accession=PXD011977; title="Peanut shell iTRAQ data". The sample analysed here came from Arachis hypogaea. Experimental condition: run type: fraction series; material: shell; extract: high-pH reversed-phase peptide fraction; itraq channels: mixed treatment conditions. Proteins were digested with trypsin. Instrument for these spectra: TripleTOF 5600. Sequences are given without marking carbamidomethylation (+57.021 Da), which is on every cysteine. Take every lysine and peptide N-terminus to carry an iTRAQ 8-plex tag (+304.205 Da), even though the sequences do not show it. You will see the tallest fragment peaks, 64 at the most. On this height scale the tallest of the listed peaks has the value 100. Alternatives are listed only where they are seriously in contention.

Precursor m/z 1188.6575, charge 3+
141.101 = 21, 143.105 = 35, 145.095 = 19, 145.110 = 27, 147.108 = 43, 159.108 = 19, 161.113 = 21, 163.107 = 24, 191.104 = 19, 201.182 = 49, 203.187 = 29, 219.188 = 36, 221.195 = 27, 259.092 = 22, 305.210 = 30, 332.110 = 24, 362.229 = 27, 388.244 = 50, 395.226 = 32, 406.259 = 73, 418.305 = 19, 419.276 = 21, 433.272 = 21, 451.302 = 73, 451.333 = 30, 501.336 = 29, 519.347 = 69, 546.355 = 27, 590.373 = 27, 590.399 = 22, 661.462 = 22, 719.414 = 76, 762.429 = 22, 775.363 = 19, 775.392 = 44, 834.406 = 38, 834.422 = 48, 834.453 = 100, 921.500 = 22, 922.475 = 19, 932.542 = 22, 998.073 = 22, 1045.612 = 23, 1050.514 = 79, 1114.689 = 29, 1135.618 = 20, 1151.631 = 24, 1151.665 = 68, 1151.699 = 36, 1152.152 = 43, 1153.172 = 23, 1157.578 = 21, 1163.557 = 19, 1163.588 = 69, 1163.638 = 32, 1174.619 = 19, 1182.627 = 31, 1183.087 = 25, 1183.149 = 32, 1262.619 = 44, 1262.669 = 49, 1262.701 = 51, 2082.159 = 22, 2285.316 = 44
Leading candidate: TLAEN[+0.9840]SELVPPLSPGQEIIRPIENPIK (fairly confident)
Modifications: deamidation on N5 | Precursor error: -15.8 ppm | Intensity explained: 41% | Bonds covered: 13 of 26 | Precursor neutral mass: 3562.951 Da | Order taken from the database: P10-L12, S13-R20, P21-E23, P25-K27
What each peak is: 661.462 [y3], 388.244 [y4++], 1114.689 [y7], 998.073 [y15++], 1151.665 [y18++], 406.259 [b1], 519.347 [b2], 590.373 [b3], 719.414 [b4], 834.453 [b5], 921.500 [b6], 1050.514 [b7], 1163.588 [b8], 1262.669 [b9], 1045.612 [y16-H2O++], 2285.316 [y18-NH3], 501.336 [b2-H2O], 395.226 [PPLS internal], 305.210 [intact tag]